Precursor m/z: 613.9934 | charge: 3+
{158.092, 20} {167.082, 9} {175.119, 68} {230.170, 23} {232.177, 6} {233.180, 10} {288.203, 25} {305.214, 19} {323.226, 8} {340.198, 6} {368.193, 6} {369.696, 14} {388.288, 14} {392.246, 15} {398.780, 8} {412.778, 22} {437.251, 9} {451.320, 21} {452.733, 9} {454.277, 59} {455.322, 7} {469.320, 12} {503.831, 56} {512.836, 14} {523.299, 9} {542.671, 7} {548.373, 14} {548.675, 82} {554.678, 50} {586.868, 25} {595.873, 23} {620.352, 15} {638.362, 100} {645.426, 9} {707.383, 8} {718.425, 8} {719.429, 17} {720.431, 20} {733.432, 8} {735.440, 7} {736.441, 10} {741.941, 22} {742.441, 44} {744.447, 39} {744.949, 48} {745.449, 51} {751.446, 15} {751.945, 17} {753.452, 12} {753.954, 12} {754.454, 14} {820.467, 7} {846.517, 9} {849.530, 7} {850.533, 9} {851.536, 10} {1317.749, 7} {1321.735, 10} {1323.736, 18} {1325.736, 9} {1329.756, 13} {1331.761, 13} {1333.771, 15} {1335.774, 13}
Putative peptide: [TMTpro]-SK[TMTpro]LS[Phospho]PSPS[Phospho]LR
Posterior probability: 0.95
Close rivals: none
PTMs: a TMTpro tag on the N-terminus, a TMTpro tag on K2, phosphorylation on S4 and phosphorylation on S8
Mass error: +1.6 ppm
Intensity explained: 33%
Source protein: Zinc finger CCCH domain-containing protein 13 (Zc3h13, E9Q784)
Location: 204-213
Observed mass: 1838.958 Da
Annotation: 158.092 y1-NH3, 175.119 y1, 288.203 y2, 305.214 cleaved tag, 392.246 b1, 412.778 b2^2, 454.277 y4-H3PO4, 469.320 b3^2, 503.831 b4-H3PO4^2, 595.873 b6-H3PO4^2, 638.362 y6-H3PO4

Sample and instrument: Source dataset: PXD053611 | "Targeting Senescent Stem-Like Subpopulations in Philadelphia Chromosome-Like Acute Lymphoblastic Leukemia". Sample origin: Mus musculus. Sample conditions: run type: fraction series; material: leukemia cells from xenograft; health: CRLF2-rearranged Ph-like B-cell acute lymphoblastic leukemia; treatment: ruxolitinib in vivo; extract: TiO2 phosphopeptide enrichment; mixed channels: ruxolitinib 0, 3, 7, 28, 56 days in two xenograft models; fraction: 10. The protein sample was treated with trypsin for digestion. Measured on Q Exactive HF (HCD).